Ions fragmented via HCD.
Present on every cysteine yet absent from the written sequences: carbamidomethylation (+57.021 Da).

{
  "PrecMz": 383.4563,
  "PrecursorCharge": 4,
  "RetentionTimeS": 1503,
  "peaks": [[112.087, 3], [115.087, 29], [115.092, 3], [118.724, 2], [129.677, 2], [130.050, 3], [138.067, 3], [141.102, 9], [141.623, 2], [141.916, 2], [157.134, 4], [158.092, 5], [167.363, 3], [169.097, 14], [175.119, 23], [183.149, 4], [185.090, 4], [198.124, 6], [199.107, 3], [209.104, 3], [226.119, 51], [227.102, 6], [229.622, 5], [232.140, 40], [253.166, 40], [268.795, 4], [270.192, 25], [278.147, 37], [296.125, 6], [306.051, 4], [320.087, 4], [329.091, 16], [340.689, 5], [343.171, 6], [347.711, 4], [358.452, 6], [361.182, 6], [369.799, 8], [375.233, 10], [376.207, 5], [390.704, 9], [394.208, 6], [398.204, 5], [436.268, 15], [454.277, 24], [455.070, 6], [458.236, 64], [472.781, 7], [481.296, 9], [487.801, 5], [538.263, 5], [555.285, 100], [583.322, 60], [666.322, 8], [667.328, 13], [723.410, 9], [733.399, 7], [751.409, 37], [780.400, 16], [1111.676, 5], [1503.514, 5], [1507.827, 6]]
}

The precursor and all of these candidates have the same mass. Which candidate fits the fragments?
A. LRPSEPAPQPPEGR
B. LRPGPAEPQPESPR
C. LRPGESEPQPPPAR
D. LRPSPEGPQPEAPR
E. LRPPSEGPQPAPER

Answer: A (LRPSEPAPQPPEGR). How many b and y ions does each candidate match? 15 for A, 2 for B, 2 for C, 4 for D and 3 for E.

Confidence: secure, 99%
Assignments: R-NH3 immonium = 112.087; internal PA-CO = 141.102; y1-NH3 = 158.092; internal PA = 169.097; y1 = 175.119; internal PS = 185.090; internal PQ-CO = 198.124; internal EP-CO = 199.107; internal PQ = 226.119; internal EP = 227.102; y4²⁺ = 229.622; y2 = 232.140; b2-NH3 = 253.166; b2 = 270.192; y5²⁺ = 278.147; b6²⁺ = 340.689; y3-H2O = 343.171; y3 = 361.182; b7²⁺ = 376.207; y7²⁺ = 390.704; internal PAPQ = 394.208; b4-H2O = 436.268; b4 = 454.277; y4 = 458.236; y5-NH3 = 538.263; y5 = 555.285; b5 = 583.322; y6-NH3 = 666.322; a7 = 723.410; b7-H2O = 733.399; b7 = 751.409; y7 = 780.400